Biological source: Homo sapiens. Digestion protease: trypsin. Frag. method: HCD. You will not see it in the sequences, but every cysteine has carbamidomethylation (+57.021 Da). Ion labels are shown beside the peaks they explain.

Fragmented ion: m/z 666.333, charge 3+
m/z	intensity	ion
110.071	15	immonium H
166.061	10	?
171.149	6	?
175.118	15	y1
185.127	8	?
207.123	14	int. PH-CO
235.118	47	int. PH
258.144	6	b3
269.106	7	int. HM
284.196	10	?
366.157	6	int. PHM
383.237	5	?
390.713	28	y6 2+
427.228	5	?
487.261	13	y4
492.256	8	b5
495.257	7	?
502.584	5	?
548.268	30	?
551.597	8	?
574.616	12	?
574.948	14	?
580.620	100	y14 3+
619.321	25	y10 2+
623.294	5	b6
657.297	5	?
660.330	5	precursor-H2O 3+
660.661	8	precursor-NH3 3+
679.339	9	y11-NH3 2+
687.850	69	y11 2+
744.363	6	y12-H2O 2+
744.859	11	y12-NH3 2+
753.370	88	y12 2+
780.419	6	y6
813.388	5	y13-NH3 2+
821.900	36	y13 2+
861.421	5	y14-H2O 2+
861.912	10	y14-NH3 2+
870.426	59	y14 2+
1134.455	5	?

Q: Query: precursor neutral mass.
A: Applying (m/z − 1.00728) × 3 yields 1995.977 Da.

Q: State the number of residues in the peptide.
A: 17 residues in total.

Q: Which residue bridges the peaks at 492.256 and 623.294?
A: The residue matching the gap of 131.038 is methionine (M), residue mass 131.040.

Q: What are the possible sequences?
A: SGLPHMHSQLEHRPSQR (prob. 99%)